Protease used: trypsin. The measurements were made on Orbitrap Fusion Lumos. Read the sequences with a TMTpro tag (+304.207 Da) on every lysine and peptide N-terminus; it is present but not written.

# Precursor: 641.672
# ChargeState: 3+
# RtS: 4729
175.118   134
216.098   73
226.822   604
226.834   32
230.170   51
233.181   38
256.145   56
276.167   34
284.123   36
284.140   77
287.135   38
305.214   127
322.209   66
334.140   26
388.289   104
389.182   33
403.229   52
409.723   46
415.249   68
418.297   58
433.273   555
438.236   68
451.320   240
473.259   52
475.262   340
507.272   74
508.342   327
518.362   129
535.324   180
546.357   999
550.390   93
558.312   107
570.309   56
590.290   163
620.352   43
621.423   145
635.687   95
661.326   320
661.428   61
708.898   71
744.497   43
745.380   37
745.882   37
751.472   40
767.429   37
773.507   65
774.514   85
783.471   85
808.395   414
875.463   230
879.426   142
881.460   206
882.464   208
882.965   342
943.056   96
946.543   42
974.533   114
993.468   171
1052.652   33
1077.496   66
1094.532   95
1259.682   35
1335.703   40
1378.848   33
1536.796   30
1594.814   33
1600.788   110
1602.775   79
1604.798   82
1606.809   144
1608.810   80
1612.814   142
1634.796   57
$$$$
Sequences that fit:
1) QLPWTNAFADAQTR (99%)
Calculated mass: 1921.9971 Da
Share of listed intensity explained: 39%
Bonds covered: 10 of 13
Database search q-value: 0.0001
Precursor neutral mass: 1921.994 Da
Residues the ladder does not order: P3-T5, A11-Q12
Fragment ions:
* 175.118 = y1
* 276.167 = y2
* 287.135 = y5-NH3++
* 305.214 = intact tag
* 334.140 = internal FAD
* 433.273 = b1
* 475.262 = y4
* 518.362 = a2
* 546.357 = b2
* 590.290 = y5
* 661.326 = y6
* 808.395 = y7
* 879.426 = y8
* 993.468 = y9
* 1077.496 = y10-NH3